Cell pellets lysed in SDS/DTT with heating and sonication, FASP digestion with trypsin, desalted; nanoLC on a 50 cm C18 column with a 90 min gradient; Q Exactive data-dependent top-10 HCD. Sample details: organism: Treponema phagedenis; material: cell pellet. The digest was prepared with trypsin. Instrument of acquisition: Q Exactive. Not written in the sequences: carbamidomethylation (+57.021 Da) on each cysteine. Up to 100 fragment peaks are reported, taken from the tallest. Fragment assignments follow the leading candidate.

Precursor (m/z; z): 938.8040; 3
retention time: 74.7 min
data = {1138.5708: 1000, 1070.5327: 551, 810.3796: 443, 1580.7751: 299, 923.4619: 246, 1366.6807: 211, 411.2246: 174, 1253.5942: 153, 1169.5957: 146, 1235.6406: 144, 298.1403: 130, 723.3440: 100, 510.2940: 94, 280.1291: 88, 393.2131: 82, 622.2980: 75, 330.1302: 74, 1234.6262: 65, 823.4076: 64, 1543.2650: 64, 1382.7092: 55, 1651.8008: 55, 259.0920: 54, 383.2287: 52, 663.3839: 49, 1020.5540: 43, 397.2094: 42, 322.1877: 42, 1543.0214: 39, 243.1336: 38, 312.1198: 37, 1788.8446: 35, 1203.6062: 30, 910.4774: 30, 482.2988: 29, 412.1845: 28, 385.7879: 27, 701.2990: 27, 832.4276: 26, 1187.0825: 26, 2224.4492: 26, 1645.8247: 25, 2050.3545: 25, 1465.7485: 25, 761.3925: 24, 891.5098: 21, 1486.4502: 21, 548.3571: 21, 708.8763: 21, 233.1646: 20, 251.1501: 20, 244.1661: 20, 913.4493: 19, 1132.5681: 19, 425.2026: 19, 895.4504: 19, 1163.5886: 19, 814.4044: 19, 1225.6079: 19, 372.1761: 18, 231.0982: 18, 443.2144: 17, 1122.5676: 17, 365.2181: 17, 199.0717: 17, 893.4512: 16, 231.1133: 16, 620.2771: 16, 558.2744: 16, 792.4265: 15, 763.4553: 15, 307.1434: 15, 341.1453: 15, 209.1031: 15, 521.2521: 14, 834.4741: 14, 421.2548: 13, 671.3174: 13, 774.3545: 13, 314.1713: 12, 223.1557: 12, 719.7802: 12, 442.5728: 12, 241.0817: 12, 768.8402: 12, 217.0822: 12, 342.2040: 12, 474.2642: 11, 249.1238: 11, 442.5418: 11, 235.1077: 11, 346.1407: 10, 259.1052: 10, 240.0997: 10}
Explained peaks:
ion	m/z
y5+	521.25
y6+	622.30
y7+	723.34
y8+	810.38
y9+	923.46
y10+	1070.53
y11+	1169.60
y15+	1580.78
y16+	1651.80
y17+	1788.84
b2+	259.09
b3+	330.13
b4+	443.21
b6+	701.30
b8+	913.45
b10+	1163.59
b11+	1234.63
b15+	1645.82
b15++	823.41
b2-H2O+	241.08
b3-H2O+	312.12
b4-H2O+	425.20
b8-H2O+	895.45
b15-H2O++	814.40
b21-H2O++	1138.57
a2+	231.10
internal-HA	209.10
internal-LH-CO	223.16
internal-IE	243.13
internal-LH	251.15
internal-APE-H2O	280.13
internal-APE	298.14
internal-EAI	314.17
internal-LHA	322.19
internal-PEN	341.15
internal-EIV	342.20
internal-IEE	372.18
internal-APEN	412.18
internal-VLHA	421.25
Matches:
1. EEAIEEIVLHAPENAVFISTTGMASR: 99%
Modified residues: none
Molecular formula: C122H196N32O42S
Error: -0.1 ppm
Cleavages seen: 15 of 25
Source protein: Phosphonopyruvate decarboxylase (aepY, A0AAE6M8U1)
Residues: 187-212
Measured neutral mass: 2813.390 Da
Residues the ladder does not order: I7-V8, P12-A15, G22-R26